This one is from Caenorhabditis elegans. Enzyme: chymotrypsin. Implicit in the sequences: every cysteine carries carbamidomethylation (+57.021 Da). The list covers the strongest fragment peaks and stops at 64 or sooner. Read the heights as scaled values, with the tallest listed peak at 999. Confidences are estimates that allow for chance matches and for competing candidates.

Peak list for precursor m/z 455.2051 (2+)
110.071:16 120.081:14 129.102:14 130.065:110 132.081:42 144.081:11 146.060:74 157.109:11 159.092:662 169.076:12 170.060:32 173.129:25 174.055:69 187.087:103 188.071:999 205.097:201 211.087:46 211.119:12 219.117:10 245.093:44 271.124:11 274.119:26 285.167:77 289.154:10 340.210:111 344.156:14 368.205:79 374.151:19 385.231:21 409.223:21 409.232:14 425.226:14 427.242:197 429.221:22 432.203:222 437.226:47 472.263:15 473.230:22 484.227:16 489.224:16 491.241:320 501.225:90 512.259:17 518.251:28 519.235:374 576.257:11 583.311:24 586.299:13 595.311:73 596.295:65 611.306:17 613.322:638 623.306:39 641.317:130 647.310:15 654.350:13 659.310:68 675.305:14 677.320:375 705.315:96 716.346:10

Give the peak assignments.
y1 +W: 205.097
b3 +RAG: 285.167
b4 +M(+15.99): 432.203
b5 +S: 519.235
b6 +W: 705.315
y1-H2O: 187.087
b2-NH3: 211.119
b4-CH4SO: 368.205
b5-H2O: 501.225
b6-CH4SO: 641.317
b6-H2O^2: 344.156
a5: 491.241
a6: 677.320
immonium W: 159.092

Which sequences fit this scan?
RAGM(+15.99)SWW
P(correct): 99%
Alternatives: none

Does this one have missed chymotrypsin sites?
The sequence shows 1: after W6.